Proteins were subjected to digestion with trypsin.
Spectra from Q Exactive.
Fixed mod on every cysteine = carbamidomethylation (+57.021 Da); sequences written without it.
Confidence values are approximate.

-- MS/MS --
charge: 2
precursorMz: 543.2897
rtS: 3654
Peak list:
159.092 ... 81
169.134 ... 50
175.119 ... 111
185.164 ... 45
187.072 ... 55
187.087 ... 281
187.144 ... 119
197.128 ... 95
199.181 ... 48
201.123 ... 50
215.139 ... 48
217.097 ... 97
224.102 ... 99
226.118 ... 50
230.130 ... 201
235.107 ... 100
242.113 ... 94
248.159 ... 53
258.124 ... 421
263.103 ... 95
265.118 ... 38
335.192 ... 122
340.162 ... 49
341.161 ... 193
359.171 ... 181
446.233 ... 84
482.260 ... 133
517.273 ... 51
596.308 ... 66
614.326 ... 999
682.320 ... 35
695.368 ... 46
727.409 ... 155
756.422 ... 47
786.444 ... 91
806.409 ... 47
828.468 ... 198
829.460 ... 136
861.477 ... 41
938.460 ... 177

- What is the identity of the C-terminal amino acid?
  Residue: lysine (K).

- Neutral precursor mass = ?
  The expression (m/z − 1.00728) × 2 evaluates to 1084.565 Da.

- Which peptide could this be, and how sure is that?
  AWTLPAGNGAK
Posterior probability: 0.99

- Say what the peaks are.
  m/z 614.326: y_7
m/z 258.124: b_2
m/z 230.130: a_2
m/z 341.161: b_3-H2O
m/z 359.171: b_3
m/z 727.409: y_8
m/z 187.144: int(TL-CO)
m/z 197.128: int(TL-H2O)
m/z 446.233: y_5
m/z 159.092: imm(W)
m/z 517.273: y_6
m/z 201.123: y_2-NH3
m/z 226.118: int(PAG)
m/z 340.162: int(PAGN)
m/z 215.139: int(TL)
Probably mixed in: FDQNVFSTK, charge 2, m/z 543.27; its peaks: y_2 248.159, b_2 263.103, y_3 335.192, y_4 482.260, y_6 695.368, y_8 938.460